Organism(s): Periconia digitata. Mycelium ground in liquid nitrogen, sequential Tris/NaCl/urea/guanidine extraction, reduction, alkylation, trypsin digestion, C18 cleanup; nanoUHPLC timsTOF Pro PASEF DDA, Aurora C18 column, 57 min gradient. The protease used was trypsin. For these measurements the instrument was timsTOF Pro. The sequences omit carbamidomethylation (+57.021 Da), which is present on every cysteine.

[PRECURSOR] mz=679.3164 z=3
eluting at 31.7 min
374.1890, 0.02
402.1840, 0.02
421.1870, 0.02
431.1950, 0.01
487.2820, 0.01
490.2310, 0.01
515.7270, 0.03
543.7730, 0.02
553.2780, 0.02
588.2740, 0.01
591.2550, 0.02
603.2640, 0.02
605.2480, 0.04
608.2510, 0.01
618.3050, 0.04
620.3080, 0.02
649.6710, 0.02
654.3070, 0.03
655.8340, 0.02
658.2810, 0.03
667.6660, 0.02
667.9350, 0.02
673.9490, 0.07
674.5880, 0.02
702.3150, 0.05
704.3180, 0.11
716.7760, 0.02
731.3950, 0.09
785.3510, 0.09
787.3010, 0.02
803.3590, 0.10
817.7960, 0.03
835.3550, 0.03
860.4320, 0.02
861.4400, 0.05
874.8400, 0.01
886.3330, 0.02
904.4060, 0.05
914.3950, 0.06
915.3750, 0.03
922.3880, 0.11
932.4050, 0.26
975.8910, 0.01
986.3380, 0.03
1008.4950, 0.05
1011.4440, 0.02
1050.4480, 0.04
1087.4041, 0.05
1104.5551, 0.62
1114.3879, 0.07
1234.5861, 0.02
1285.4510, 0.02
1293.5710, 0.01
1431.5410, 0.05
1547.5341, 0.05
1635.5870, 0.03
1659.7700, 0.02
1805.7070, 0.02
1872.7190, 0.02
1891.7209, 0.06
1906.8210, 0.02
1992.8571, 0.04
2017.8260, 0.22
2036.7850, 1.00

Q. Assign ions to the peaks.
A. b7++ (402.1840), y9-H2O++ (543.7730), b5 (588.2740), y5 (618.3050), b6 (702.3150), y6 (731.3950), b7-H2O (785.3510), b7 (803.3590), y7 (860.4320), a8 (904.4060), b8-H2O (914.3950), b8-NH3 (915.3750), b8 (932.4050), b9-H2O (1011.4440), y9 (1104.5551), b14 (1659.7700)

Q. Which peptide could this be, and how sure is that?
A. KTDGWNTEPFELQIDDK
How sure: 0.99
Also possible: none found

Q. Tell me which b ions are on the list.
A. b5, b6, b7, b8 and b14.